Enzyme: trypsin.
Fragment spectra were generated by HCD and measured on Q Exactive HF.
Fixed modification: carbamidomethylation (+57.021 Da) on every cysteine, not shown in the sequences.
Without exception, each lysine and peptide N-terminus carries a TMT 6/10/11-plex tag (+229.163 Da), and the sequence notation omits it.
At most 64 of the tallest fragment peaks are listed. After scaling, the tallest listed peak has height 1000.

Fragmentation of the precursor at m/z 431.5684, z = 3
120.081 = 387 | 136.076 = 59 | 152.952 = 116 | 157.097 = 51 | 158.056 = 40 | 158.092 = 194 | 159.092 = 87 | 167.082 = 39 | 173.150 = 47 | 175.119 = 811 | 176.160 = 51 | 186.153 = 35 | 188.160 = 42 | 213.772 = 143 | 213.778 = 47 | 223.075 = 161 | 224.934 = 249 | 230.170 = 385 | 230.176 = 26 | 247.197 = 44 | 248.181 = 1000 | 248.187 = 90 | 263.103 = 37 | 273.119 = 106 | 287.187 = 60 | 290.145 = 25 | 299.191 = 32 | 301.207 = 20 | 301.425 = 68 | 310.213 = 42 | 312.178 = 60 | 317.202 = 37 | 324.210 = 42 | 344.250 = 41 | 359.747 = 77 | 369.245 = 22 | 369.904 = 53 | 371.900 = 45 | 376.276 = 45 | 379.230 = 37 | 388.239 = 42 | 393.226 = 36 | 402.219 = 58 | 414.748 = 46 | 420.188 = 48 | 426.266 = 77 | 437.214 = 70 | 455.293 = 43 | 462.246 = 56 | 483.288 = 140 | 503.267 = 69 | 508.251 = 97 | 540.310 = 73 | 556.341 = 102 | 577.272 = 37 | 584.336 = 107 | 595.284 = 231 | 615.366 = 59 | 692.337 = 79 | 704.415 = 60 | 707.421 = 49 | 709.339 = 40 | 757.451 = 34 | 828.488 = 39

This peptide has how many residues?
It has 10 residues.

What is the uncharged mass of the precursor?
1291.683 Da; that is (m/z − 1.00728) times 3.

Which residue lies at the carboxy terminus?
Arginine (R)

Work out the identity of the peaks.
120.081	Imm-F
158.092	y1-NH3+
175.119	y1+
230.170	cleaved tag
273.119	y2-NH3+
290.145	y2+
393.226	b6++
420.188	y3-NH3+
426.266	b2-NH3+
437.214	y3+
483.288	b3-NH3+
508.251	y4+
577.272	y5-H2O+
584.336	b4-NH3+
595.284	y5+
692.337	y6+

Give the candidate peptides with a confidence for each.
RGGTPSAFDR
Posterior probability: 99%

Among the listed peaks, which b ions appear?
b6.

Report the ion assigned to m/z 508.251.
Ion: y4+. m/z: 508.251. Corresponds to the last 4 residues (AFDR), charge 1+.